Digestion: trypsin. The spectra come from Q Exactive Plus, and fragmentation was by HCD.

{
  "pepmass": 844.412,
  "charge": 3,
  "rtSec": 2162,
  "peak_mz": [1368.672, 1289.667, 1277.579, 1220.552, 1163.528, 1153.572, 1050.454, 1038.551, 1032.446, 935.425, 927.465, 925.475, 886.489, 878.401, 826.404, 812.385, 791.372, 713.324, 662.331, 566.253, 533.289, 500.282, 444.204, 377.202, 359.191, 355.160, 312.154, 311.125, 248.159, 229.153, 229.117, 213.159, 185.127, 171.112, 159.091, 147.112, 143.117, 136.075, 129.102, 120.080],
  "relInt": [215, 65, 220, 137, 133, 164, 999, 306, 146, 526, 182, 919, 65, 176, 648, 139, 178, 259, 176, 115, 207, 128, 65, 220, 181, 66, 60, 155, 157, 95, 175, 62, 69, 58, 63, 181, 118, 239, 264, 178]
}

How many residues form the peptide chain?
Residues: 24.

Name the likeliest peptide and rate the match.
LGEHEFIVIDTGGIDGSEEGVETK 99%

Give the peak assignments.
immonium F = 120.080 | y1-H2O = 129.102 | a2 = 143.117 | y1 = 147.112 | b2 = 171.112 | int. IV = 213.159 | int. ID = 229.117 | y2 = 248.159 | y3-H2O = 359.191 | y3 = 377.202 | y5 = 533.289 | b5 = 566.253 | y6 = 662.331 | b6 = 713.324 | y7 = 791.372 | b7 = 826.404 | y8 = 878.401 | b8 = 925.475 | y9 = 935.425 | y10-H2O = 1032.446 | b9 = 1038.551 | y10 = 1050.454 | b10 = 1153.572 | y11 = 1163.528 | y12 = 1220.552 | y13 = 1277.579 | b13 = 1368.672

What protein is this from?
GTPase Der (der, Q9KTW7), residues 47 to 70.